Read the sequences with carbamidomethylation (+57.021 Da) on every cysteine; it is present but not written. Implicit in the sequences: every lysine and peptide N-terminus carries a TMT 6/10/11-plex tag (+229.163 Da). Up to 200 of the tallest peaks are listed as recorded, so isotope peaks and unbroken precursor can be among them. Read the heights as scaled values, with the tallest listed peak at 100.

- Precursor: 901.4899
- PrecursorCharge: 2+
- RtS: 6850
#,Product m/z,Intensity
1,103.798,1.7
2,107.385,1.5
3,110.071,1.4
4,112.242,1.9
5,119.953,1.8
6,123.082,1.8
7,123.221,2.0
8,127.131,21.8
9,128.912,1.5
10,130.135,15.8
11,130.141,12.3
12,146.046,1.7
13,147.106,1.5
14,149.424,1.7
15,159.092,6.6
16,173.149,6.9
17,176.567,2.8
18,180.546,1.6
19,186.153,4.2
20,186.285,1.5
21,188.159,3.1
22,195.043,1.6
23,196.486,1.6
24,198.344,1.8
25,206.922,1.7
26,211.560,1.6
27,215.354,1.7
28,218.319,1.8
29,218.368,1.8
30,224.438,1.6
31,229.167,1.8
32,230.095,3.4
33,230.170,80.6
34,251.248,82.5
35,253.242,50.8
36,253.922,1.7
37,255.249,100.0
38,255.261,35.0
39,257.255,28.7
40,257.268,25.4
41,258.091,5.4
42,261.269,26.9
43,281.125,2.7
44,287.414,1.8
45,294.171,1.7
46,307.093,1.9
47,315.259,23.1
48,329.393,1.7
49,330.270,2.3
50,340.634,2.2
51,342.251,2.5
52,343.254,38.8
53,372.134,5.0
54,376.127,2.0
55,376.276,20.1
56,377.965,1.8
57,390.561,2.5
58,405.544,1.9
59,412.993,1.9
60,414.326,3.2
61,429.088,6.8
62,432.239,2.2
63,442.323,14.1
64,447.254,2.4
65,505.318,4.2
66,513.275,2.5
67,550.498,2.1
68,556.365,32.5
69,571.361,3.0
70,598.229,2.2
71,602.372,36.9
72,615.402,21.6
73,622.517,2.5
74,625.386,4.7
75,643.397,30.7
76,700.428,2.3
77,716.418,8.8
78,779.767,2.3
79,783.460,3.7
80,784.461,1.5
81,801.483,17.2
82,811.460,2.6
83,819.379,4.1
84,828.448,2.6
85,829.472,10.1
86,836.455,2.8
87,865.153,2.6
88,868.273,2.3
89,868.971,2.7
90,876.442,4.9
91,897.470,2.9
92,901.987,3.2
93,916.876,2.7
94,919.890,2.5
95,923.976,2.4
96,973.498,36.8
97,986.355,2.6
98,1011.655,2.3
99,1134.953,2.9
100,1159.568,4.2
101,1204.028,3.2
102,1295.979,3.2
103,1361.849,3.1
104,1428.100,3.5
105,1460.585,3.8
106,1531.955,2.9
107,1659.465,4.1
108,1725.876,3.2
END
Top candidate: LVNSWPCNPEK
Est. probability: 0.99
Also possible: none
Modified residues: only the fixed ones
Bonds covered: 10 of 10
Protein's organism: Cyprinodon variegatus
Order not shown by the fragments: none
Assigned peaks: y1 (376.276), y2 (505.318), y3 (602.372), y4 (716.418), y5 (876.442), y6 (973.498), y7 (1159.568), b1 (343.254), b2 (442.323), b3 (556.365), b4 (643.397), b5 (829.472), b4-H2O (625.386), b5-H2O (811.460), a1 (315.259), a2 (414.326), a4 (615.402), a5 (801.483), PCN internal (372.134), PCNPE internal (598.229), immonium W (159.092), whole tag (230.170), tag reporter (127.131), tag reporter (130.135), tag reporter (130.141)

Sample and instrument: The origin of the sample is Cyprinodon variegatus. The sample: run type: fraction series; material: liver; sex: male; TMT mix: 5 ethinyl estradiol 100 ng/L pools and 5 solvent control (DMSO) pools; time: 7 days exposure. Proteins were proteolysed with trypsin. The instrument was LTQ Orbitrap Elite.